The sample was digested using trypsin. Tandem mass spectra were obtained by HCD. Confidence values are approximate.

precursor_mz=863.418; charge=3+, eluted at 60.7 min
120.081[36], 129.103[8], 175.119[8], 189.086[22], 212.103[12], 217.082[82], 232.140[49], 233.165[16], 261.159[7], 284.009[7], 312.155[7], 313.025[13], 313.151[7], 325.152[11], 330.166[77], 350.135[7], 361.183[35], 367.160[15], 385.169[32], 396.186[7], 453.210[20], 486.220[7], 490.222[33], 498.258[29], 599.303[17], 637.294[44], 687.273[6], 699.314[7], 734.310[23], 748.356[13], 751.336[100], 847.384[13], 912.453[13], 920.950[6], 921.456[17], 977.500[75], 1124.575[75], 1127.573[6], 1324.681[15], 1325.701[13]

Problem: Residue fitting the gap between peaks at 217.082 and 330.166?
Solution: Between the peaks lies a gap of 113.084, matching leucine or isoleucine (L/I), for which the residue mass is 113.084.

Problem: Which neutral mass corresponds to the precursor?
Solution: The value is 2587.232 Da, the product of (m/z − 1.00728) and 3.

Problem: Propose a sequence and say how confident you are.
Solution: SELMSVTPNTGM(ox)SLFIINFEEGR 0.99

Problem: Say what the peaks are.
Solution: imm(F) = 120.081; y1 = 175.119; a2 = 189.086; int(PN) = 212.103; b2 = 217.082; y2 = 232.140; int(LF-CO) = 233.165; int(LF) = 261.159; b3-H2O = 312.155; int(TPN) = 313.151; b3 = 330.166; y3 = 361.183; y4 = 490.222; y5 = 637.294; y6-NH3 = 734.310; b7 = 748.356; y6 = 751.336; y16++ = 920.950; y8 = 977.500; y9 = 1124.575; y11 = 1324.681

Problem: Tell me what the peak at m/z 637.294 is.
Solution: m/z: 637.294 | Ion: y5 | Description: the last 5 residues (FEEGR), charge 1+

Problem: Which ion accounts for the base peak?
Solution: That peak, m/z 751.336, is y6: the last 6 residues (NFEEGR), charge 1+.

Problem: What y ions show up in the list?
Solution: y1, y2, y3, y4, y5, y6, y8, y9, y11 and y16.